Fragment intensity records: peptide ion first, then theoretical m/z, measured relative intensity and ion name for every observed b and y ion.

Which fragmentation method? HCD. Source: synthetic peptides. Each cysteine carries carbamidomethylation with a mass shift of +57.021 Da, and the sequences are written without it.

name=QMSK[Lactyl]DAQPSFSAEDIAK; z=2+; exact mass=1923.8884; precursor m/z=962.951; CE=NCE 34
Mass;int (%);Annotation
147.113;24;y1
218.150;15;y2
260.106;8;b2
331.234;9;y3
446.261;10;y4
547.254;7;b4
575.304;9;y5
646.341;17;y6
733.373;18;y7
967.473;10;y9
1064.526;100;y10
1263.622;11;y12
1378.649;10;y13
1665.797;7;y15
$$$$

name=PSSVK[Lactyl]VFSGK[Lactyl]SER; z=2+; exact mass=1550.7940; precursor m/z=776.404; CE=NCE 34
Mass;int (%);Annotation
175.119;100;y1
185.092;18;b2
272.124;21;b3
371.193;25;b4
571.309;18;b5
735.363;31;y6
882.432;84;y7
981.500;73;y8
1181.616;60;y9
1280.684;14;y10
1367.717;20;y11
1454.749;11;y12
$$$$

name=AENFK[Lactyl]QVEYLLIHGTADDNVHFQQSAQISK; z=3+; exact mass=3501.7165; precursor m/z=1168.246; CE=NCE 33
Mass;int (%);Annotation
147.113;28;y1
201.087;60;b2
234.145;57;y2
315.130;100;b3
347.229;15;y3
462.198;37;b4
475.287;15;y4
546.325;13;y5
587.304;17;y10++
633.357;30;y6
662.314;27;b5
761.415;13;y7
889.474;24;y8
991.969;22;y18++
1036.542;33;y9
1048.511;11;y19++
1173.601;48;y10
1386.712;20;y12
1616.766;12;y14
1845.873;24;y17
$$$$

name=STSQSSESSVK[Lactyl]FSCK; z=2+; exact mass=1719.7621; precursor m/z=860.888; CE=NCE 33
Mass;int (%);Annotation
147.113;32;y1
189.087;100;b2
276.119;17;b3
404.178;30;b4
491.210;20;b5
$$$$

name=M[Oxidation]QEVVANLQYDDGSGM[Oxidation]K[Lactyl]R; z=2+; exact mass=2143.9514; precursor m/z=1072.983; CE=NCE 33
Mass;int (%);Annotation
175.119;13;y1
276.101;64;b2
375.235;5;y2
405.144;100;b3
504.212;63;b4
522.270;2;y3
579.292;5;y4
603.281;10;b5
674.318;7;b6
723.345;35;y6
838.372;15;y7
901.445;6;b8
953.399;17;y8
1116.463;24;y9
1244.521;17;y10
1357.605;15;y11
1471.648;20;y12
1542.685;27;y13
1641.754;14;y14
1740.822;4;y15
$$$$

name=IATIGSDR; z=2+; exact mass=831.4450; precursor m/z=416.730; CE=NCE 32
Mass;int (%);Annotation
175.119;34;y1
185.128;57;b2
274.145;7;y5++
286.176;15;b3
290.146;1;y2
324.669;2;y6++
377.178;8;y3
434.199;95;y4
547.283;42;y5
648.331;100;y6
719.368;53;y7
$$$$

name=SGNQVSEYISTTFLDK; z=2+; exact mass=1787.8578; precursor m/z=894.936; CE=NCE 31
Mass;int (%);Annotation
145.061;23;b2
147.113;41;y1
259.104;31;b3
262.140;72;y2
375.224;38;y3
387.162;72;b4
486.231;18;b5
522.292;53;y4
544.287;5;y9++
623.340;18;y5
702.305;9;b7
724.388;29;y6
811.420;99;y7
865.369;1;b8
924.504;28;y8
1065.485;7;b10
1087.567;33;y9
1216.610;18;y10
1303.642;100;y11
1402.710;7;y12
1527.733;5;b14
$$$$

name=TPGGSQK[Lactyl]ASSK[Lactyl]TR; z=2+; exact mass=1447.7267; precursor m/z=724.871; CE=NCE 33
Mass;int (%);Annotation
175.119;9;y1
199.108;13;b2
256.129;6;b3
276.167;6;y2
313.151;8;b4
400.183;3;b5
476.283;5;y3
528.241;3;b6
563.315;15;y4
597.310;2;y10++
625.820;3;y11++
650.347;41;y5
674.347;100;y12++
721.384;66;y6
728.357;5;b7
799.394;3;b8
921.500;40;y7
1049.559;22;y8
1136.591;18;y9
1193.612;26;y10
1250.634;59;y11
1347.686;3;y12
$$$$

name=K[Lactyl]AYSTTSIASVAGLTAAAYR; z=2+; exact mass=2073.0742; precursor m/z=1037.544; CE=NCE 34
Mass;int (%);Annotation
175.119;47;y1
272.160;57;b2
338.182;10;y2
409.219;8;y3
435.224;56;b3
480.257;9;y4
522.256;12;b4
551.294;8;y5
652.341;11;y6
822.447;31;y8
893.484;42;y9
992.552;15;y10
1079.584;49;y11
1150.621;100;y12
1263.706;28;y13
1350.738;38;y14
1451.785;36;y15
1552.833;26;y16
1639.865;19;y17
1802.928;11;y18
$$$$